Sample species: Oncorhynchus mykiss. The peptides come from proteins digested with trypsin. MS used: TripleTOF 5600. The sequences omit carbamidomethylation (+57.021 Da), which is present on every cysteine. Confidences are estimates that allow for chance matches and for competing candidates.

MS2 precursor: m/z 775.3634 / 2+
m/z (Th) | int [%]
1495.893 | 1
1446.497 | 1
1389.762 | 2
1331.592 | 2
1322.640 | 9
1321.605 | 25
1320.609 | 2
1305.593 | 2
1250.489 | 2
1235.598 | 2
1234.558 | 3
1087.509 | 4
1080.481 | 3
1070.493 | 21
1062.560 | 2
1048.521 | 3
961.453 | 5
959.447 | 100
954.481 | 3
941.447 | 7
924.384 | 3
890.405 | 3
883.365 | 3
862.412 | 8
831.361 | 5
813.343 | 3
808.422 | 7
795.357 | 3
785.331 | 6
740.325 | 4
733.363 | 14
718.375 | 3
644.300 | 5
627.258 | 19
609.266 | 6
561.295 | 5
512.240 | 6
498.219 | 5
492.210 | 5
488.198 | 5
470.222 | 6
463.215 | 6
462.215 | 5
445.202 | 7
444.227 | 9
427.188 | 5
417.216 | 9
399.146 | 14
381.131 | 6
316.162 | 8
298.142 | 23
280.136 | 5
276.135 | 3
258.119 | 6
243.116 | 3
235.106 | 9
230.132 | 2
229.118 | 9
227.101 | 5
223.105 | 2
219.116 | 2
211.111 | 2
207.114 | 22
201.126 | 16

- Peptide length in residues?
  Its length is 13 residues.

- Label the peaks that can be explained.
  y8	959.447
y11	1321.605
b3-H2O	298.142
internal SF-CO	207.114
b10-H2O	1070.493
internal PEGDVE	627.258
a2	201.126
y6	733.363
y3-H2O	444.227
b2	229.118
internal SF	235.106
y2-NH3	316.162
b4-H2O	445.202
y8-H2O	941.447
b4	463.215
y10-NH3^2	609.266
internal PE	227.101
internal PEGDV	498.219
y4	561.295
y9	1087.509
internal FQ	276.135
y10	1234.558
b2-H2O	211.111

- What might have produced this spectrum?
  EVSFQPEGDVEWK [very high, 99%]

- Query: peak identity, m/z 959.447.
  Ion: y8. m/z: 959.447. Corresponds to the last 8 residues (PEGDVEWK), charge 1+.

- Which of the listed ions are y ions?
  y4, y6, y8, y9, y10 and y11.